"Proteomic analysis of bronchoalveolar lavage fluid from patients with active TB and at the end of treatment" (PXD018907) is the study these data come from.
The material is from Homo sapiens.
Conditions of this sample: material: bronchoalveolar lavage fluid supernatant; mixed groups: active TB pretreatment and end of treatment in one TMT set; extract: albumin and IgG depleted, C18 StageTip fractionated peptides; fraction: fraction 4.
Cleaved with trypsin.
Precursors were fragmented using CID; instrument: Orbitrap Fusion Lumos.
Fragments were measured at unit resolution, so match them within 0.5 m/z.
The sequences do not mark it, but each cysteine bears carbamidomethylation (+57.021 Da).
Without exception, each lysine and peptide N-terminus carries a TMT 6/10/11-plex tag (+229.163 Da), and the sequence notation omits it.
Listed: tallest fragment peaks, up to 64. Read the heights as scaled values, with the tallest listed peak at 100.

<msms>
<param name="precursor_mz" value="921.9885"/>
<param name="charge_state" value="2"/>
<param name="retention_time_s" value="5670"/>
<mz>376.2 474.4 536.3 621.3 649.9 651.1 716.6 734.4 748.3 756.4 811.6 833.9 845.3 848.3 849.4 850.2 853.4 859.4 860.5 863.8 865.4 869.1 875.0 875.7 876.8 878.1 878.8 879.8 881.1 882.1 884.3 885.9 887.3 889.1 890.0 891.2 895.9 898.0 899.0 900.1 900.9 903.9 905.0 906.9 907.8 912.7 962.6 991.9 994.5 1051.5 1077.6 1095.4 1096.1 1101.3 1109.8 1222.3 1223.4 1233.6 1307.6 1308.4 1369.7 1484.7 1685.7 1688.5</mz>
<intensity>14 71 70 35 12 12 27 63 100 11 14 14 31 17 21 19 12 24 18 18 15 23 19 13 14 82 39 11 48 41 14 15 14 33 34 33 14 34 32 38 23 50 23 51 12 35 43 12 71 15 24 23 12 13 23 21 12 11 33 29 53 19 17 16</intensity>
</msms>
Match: EN(+0.98)FLFLTPDCK [very high, 99%]
Modifications: deamidation on N2
Monoisotopic mass: 1841.9639 Da
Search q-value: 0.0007
Observed mass: 1841.962 Da
Order not shown by the fragments: none
Interpreted peaks:
y1	376.2
b2	474.4
y2	536.3
b3	621.3
y3	651.1
b4	734.4
y4	748.3
y5	849.4
a5	853.4
parent-H2O++	912.7
y6	962.6
b6	994.5
b7-H2O	1077.6
b7	1095.4
b9	1307.6
b9 M+1	1308.4
y9	1369.7
y10	1484.7